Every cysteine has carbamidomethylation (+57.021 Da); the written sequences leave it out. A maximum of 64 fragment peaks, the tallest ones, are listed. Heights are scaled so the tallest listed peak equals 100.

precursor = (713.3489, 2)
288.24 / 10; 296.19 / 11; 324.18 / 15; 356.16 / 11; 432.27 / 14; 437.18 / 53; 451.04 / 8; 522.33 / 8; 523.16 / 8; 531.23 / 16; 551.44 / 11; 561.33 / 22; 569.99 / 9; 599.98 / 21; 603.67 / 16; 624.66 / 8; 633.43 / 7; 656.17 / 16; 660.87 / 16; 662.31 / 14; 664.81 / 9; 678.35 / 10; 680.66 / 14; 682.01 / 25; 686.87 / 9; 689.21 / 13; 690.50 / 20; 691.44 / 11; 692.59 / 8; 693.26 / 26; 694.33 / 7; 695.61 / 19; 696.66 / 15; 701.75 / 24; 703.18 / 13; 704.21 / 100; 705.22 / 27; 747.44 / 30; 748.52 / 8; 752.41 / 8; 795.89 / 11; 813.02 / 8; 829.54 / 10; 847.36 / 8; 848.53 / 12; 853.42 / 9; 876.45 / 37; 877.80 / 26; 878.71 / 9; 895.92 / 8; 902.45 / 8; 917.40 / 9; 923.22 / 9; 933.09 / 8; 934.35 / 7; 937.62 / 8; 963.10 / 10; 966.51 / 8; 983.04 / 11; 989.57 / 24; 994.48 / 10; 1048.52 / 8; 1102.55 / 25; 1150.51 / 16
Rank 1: CYLLESVEGVEK (0.99)
Formula: C62H100N14O22S
Theoretical neutral mass: 1424.6857 Da
Share of listed intensity explained: 40%
Bond coverage: 8 of 11
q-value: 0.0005
Protein match: Anthranilate synthase component 1 (trpE, A0ABT5UJD0)
Protein positions: 46-57
Observed mass: 1424.683 Da
Ions assigned:
296.19	a2
324.18	b2
432.27	y4
437.18	b3
522.33	a4
561.33	y5
633.43	y11++
704.21	precursor-H2O++
747.44	y7
748.52	y7 iso1
847.36	b7-H2O
876.45	y8
966.51	a8
989.57	y9
994.48	b8
1102.55	y10
1150.51	b10

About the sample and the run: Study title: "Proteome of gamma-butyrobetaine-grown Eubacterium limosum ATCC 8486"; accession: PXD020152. The sample was obtained from Eubacterium limosum. Sample conditions: strain: ATCC 8486; genome: CP019962.1; material: cells; treatment: gamma-butyrobetaine as growth substrate; dose: 50 mM; medium: defined anaerobic low salt medium. Peptides were produced with trypsin as the protease. Data acquired on Orbitrap Fusion. Expect fragment mass errors of up to 0.5 m/z.